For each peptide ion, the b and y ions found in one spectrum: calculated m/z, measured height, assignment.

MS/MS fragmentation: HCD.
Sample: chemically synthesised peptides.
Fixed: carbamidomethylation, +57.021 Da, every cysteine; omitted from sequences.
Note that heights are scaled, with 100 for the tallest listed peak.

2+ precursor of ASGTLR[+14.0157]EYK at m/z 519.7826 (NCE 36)
147.113 <40> [y1]
159.076 <34> [b2]
216.098 <1> [b3]
310.176 <51> [y2]
317.146 <4> [b4]
361.713 <2> [y5++]
412.237 <12> [y6++]
439.219 <5> [y3]
440.748 <38> [y7++]
484.264 <79> [y8++]
600.346 <7> [b6]
609.336 <17> [y4]
722.420 <34> [y5]
729.389 <28> [b7]
823.467 <23> [y6]
880.489 <100> [y7]
892.452 <12> [b8]
967.521 <37> [y8]

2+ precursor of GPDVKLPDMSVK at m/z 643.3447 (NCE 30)
147.113 <46> [y1]
155.081 <27> [b2]
246.181 <15> [y2]
270.108 <86> [b3]
333.213 <11> [y3]
369.177 <42> [b4]
464.254 <51> [y4]
497.272 <12> [b5]
508.794 <19> [y9++]
566.308 <6> [y10++]
579.281 <15> [y5]
610.356 <49> [b6]
614.834 <11> [y11++]
676.333 <100> [y6]
789.417 <70> [y7]
822.436 <16> [b8]
917.512 <82> [y8]
953.476 <13> [b9]
1016.581 <18> [y9]
1040.508 <22> [b10]
1131.608 <18> [y10]
1139.577 <16> [b11]

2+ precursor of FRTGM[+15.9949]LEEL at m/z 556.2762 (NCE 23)
132.102 <25> [y1]
261.145 <22> [y2]
304.177 <16> [b2]
305.144 <3> [b5++]
361.686 <8> [b6++]
390.187 <5> [y3]
405.224 <1> [b3]
426.208 <42> [b7++]
462.246 <2> [b4]
490.729 <76> [b8++]
503.271 <3> [y4]
609.281 <20> [b5]
722.365 <36> [b6]
808.376 <8> [y7]
851.408 <100> [b7]
964.477 <1> [y8]
980.451 <58> [b8]

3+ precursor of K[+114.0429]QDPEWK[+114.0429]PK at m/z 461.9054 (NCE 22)
147.113 <3> [y1]
186.106 <1> [b2++]
243.619 <8> [b3++]
243.655 <3> [y3++]
244.166 <86> [y2]
292.145 <10> [b4++]
336.695 <35> [y4++]
356.667 <27> [b5++]
371.204 <14> [b2]
449.743 <100> [y6++]
486.231 <90> [b3]
486.303 <55> [y3]
507.256 <8> [y7++]
570.775 <55> [b7++]
571.285 <33> [y8++]
583.283 <24> [b4]
619.302 <2> [b8++]
672.383 <98> [y4]
712.326 <54> [b5]
801.425 <7> [y5]
1013.505 <1> [y7]

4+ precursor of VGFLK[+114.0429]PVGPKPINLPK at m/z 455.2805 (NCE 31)
147.113 <6> [y1]
157.097 <11> [b2]
244.166 <44> [y2]
304.166 <24> [b3]
341.218 <6> [y6++]
357.250 <5> [y3]
378.724 <2> [b6++]
387.245 <17> [y11+++]
405.266 <2> [y7++]
417.250 <8> [b4]
453.792 <4> [y8++]
467.957 <3> [y12+++]
471.293 <4> [y4]
482.303 <48> [y9++]
505.652 <12> [y13+++]
531.837 <23> [y10++]
554.675 <9> [y14+++]
573.682 <3> [y15+++]
580.364 <100> [y11++]
584.377 <3> [y5]
659.388 <9> [b5]
681.429 <29> [y6]
701.432 <16> [y12++]
756.440 <2> [b6]
757.974 <10> [y13++]
809.524 <2> [y7]
906.577 <3> [y8]
963.599 <9> [y9]
1062.667 <2> [y10]
1159.720 <5> [y11]

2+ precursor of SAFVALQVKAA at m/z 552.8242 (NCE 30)
159.076 <35> [b2]
161.092 <17> [y2]
289.187 <45> [y3]
306.145 <100> [b3]
315.203 <2> [y6++]
388.255 <21> [y4]
400.255 <2> [y8++]
405.213 <21> [b4]
473.790 <4> [y9++]
476.250 <15> [b5]
516.314 <23> [y5]
589.334 <6> [b6]
629.398 <36> [y6]
700.435 <90> [y7]
717.393 <6> [b7]
799.504 <42> [y8]
816.461 <12> [b8]
946.572 <19> [y9]

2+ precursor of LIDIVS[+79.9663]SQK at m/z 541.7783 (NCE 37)
147.113 <84> [y1]
227.175 <77> [b2]
275.171 <26> [y2]
342.202 <100> [b3]
362.203 <39> [y3]
529.202 <15> [y4]
856.381 <26> [y7]
969.465 <8> [y8]

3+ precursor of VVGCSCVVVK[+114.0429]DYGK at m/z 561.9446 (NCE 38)
147.113 <19> [y1]
199.144 <36> [b2]
204.134 <39> [y2]
256.166 <5> [b3]
367.198 <57> [y3]
412.219 <6> [y6++]
416.196 <8> [b4]
482.225 <60> [y4]
503.228 <7> [b5]
663.259 <18> [b6]
724.362 <89> [y5]
762.327 <11> [b7]
823.431 <100> [y6]
922.499 <82> [y7]
1021.568 <33> [y8]
1181.598 <14> [y9]
1268.630 <16> [y10]

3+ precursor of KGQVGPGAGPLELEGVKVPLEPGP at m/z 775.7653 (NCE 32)
116.071 <26> [y1]
173.092 <32> [y2]
270.145 <100> [y3]
314.182 <2> [b3]
399.187 <2> [y4]
413.251 <7> [b4]
425.233 <1> [b10++]
468.282 <4> [y9++]
470.272 <4> [b5]
546.296 <4> [b12++]
602.838 <2> [b13++]
609.324 <5> [y6]
667.359 <2> [b14++]
695.383 <7> [b8]
695.870 <5> [b15++]
708.393 <2> [y7]
745.404 <2> [b16++]
752.405 <8> [b9]
809.452 <2> [b17++]
836.488 <2> [y8]
858.986 <17> [b18++]
907.512 <1> [b19++]
962.542 <4> [b11]
992.578 <3> [y10]
1028.575 <7> [b21++]
1091.584 <7> [b12]
1204.668 <3> [b13]
1333.711 <3> [b14]
1390.733 <2> [b15]
1489.801 <4> [b16]